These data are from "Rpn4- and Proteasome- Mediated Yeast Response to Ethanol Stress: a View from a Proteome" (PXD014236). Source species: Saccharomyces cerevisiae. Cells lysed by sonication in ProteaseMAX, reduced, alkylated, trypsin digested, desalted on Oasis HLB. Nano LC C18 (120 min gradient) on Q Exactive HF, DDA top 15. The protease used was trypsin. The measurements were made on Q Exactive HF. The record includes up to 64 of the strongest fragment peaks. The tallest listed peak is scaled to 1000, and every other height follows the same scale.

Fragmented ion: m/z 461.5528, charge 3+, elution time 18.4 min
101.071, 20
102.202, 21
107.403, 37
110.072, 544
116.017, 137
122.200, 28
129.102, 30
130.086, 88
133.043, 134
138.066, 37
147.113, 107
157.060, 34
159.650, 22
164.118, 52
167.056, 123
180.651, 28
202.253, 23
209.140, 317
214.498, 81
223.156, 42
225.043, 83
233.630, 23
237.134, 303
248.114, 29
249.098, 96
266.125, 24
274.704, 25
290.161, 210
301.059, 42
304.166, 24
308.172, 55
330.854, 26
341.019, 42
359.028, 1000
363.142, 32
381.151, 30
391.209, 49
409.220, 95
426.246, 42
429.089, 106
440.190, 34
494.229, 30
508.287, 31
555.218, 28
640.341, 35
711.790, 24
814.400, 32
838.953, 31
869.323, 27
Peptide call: HVATC(+57.02)SSDQHIK
Match probability: 0.99
Modifications: carbamidomethylation on C5; Formula: C56H91N19O20S; Monoisotopic mass: 1381.6408 Da; Intensity explained: 47%; Bonds covered: 6 of 11; Species: Saccharomyces cerevisiae
Labelled peaks:
m/z 101.071: Imm-Q
m/z 110.072: Imm-H
m/z 129.102: y1-H2O
m/z 130.086: y1-NH3
m/z 133.043: Imm-C(cam)
m/z 147.113: y1
m/z 209.140: a2
m/z 237.134: b2
m/z 266.125: internal QH
m/z 290.161: b3-H2O
m/z 308.172: b3
m/z 381.151: internal DQH
m/z 391.209: b4-H2O
m/z 409.220: b4
m/z 508.287: y4-NH3
m/z 640.341: y5
m/z 814.400: y7